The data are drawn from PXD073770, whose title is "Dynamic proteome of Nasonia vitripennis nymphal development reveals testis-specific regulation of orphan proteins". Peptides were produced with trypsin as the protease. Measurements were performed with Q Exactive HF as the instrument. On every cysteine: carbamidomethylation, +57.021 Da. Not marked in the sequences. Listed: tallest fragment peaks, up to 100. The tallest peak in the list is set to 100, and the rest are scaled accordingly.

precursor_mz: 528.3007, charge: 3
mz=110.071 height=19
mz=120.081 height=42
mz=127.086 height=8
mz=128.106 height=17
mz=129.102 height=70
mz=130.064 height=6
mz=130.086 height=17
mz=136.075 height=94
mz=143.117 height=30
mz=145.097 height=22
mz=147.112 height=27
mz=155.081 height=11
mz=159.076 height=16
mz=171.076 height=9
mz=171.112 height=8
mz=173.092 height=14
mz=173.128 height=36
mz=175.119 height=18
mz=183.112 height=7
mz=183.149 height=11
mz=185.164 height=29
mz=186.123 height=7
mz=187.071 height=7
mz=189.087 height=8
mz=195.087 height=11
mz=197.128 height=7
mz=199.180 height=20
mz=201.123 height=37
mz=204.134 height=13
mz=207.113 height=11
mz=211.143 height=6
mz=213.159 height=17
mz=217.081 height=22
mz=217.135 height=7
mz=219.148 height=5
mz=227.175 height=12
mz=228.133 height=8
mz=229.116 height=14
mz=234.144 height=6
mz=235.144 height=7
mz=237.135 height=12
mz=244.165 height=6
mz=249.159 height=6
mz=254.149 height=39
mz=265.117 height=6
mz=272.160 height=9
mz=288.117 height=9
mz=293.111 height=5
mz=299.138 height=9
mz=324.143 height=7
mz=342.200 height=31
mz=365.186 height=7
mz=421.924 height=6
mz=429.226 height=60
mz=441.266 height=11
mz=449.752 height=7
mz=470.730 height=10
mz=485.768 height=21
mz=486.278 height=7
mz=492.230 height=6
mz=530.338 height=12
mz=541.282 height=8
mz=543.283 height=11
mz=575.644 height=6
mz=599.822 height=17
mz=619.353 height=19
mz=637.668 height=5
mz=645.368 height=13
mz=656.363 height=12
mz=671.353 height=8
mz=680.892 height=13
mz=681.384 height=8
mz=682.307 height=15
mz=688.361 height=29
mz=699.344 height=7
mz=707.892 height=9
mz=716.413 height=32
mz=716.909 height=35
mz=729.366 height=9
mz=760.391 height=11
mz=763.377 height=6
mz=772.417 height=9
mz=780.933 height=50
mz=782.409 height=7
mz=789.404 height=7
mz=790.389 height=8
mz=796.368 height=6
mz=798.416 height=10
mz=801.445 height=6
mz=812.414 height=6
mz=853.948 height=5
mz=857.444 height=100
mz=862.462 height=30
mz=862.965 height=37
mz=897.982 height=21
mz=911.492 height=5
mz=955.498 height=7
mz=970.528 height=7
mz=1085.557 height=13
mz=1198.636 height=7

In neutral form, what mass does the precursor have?
1581.880 Da, which is the difference m/z − 1.00728 multiplied by 3.

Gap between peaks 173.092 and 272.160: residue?
The observed gap, 99.068, agrees with the residue mass of valine (V), 99.068.

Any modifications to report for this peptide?
Negative.

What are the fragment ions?
175.119 y1 +R
530.338 y4 +KVQ
645.368 y5 +D
760.391 y6 +D
857.444 y7 +P
429.226 y7^2
970.528 y8 +I
485.768 y8^2
1085.557 y9 +D
543.283 y9^2
1198.636 y10 +L
599.822 y10^2
656.363 y11^2 +I
173.092 b2 +AT
272.160 b3 +V
155.081 b2-18
254.149 b3-18
145.097 a2
244.165 a3
342.200 int(ILD)
441.266 int(VILD)

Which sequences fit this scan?
ATVILDIPDDKVQR, probability 99%